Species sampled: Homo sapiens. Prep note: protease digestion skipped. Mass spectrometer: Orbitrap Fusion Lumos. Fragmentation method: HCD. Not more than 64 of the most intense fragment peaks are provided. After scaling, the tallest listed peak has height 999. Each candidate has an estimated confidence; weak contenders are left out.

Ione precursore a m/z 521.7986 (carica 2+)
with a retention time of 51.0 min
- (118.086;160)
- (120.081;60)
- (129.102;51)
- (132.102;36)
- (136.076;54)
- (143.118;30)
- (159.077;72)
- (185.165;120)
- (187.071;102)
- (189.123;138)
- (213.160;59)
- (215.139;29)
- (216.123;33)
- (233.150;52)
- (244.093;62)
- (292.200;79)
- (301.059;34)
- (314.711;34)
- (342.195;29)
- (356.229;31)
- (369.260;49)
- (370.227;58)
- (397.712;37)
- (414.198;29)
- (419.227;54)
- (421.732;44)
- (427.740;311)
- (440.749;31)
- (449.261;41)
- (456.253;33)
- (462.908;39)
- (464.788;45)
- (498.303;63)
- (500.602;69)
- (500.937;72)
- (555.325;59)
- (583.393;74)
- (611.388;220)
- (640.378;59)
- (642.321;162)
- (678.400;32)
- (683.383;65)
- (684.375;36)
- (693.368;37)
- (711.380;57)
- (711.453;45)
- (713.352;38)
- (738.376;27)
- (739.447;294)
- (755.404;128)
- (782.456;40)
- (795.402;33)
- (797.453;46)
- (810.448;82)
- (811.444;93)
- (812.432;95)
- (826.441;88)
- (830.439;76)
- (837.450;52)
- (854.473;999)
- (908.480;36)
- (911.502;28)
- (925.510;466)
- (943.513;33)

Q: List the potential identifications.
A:
- VLREIQDAV (confidence 99%)

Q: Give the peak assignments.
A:
- 118.09: y1+
- 159.08: internal-DA-CO
- 185.17: a2+
- 187.07: internal-DA
- 189.12: y2+
- 213.16: b2+
- 244.09: internal-QD
- 369.26: b3+
- 370.23: b6++
- 414.20: y4-H2O+
- 419.23: b7-NH3++
- 427.74: b7++
- 498.30: b4+
- 583.39: a5+
- 611.39: b5+
- 711.45: a6+
- 739.45: b6+
- 812.43: y7-H2O+
- 830.44: y7+
- 837.45: b7-NH3+
- 854.47: b7+
- 908.48: b8-NH3+
- 925.51: b8+
- 943.51: y8+

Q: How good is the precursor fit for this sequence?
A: The calculated m/z comes out at 521.7982, for an error of +0.8 ppm.

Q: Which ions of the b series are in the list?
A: b2, b3, b4, b5, b6, b7 and b8.